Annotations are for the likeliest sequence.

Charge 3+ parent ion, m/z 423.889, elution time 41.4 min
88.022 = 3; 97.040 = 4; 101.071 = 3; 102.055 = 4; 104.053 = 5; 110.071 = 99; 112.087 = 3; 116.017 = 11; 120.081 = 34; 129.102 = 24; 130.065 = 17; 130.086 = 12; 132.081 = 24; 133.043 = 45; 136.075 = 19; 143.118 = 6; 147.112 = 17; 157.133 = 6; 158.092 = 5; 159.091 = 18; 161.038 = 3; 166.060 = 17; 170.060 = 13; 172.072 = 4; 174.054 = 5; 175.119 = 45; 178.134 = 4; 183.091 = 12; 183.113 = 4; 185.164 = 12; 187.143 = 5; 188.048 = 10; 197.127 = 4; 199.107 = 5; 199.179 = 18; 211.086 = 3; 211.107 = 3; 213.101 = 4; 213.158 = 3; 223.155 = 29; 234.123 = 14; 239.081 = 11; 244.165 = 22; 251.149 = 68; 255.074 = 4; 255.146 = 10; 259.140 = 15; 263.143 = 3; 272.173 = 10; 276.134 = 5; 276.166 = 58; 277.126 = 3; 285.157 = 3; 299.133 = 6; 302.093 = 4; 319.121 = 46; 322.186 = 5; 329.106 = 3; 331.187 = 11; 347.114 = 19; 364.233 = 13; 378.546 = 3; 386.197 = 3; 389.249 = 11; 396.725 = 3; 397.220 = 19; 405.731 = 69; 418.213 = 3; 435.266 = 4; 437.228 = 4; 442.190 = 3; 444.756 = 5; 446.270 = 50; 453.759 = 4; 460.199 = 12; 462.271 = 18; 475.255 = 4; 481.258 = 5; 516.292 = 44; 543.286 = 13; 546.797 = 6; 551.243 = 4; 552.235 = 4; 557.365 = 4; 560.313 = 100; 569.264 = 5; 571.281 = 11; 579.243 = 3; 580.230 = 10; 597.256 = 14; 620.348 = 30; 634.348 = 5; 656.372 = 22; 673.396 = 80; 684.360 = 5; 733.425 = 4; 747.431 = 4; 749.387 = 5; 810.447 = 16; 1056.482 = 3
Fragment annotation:
| m/z | ion |
|---|---|
| 175.12 | y1 |
| 276.17 | y2 |
| 389.25 | y3 |
| 446.27 | y4 |
| 560.31 | y5 |
| 673.40 | y6 |
| 810.45 | y7 |
| 405.73 | y7^2 |
| 462.27 | y8^2 |
| 347.11 | b2 |
| 460.20 | b3 |
| 597.26 | b4 |
| 299.13 | b4^2 |
| 158.09 | y1-NH3 |
| 259.14 | y2-NH3 |
| 543.29 | y5-NH3 |
| 656.37 | y6-NH3 |
| 396.73 | y7-H2O^2 |
| 397.22 | y7-NH3^2 |
| 453.76 | y8-NH3^2 |
| 546.80 | y9-NH3^2 |
| 329.11 | b2-H2O |
| 442.19 | b3-H2O |
| 579.24 | b4-H2O |
| 133.04 | a1 |
| 319.12 | a2 |
| 569.26 | a4 |
| 418.21 | prec-NH3^3 |
| 172.07 | int(NG) |
| 223.16 | int(LH-CO) |
| 251.15 | int(LH) |
| 285.16 | int(LNG) |
| 364.23 | int(LHL) |
| 437.23 | int(WLH) |
| 110.07 | imm H |
| 112.09 | imm R-NH3 |
| 159.09 | imm W |
Best match: C(cam)WLHLNGITR
Confidence: firm, 99%
Mods: carbamidomethylation on C1
Theoretical neutral mass: 1268.6448 Da
Cleavages seen: 8 of 9
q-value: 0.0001
Observed mass: 1268.645 Da
Residues the ladder does not order: C1-W2

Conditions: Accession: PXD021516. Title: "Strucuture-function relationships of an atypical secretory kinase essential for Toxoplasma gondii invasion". The biological material was derived from Toxoplasma gondii GT1. Digested with trypsin. The spectra were recorded on Q Exactive Plus.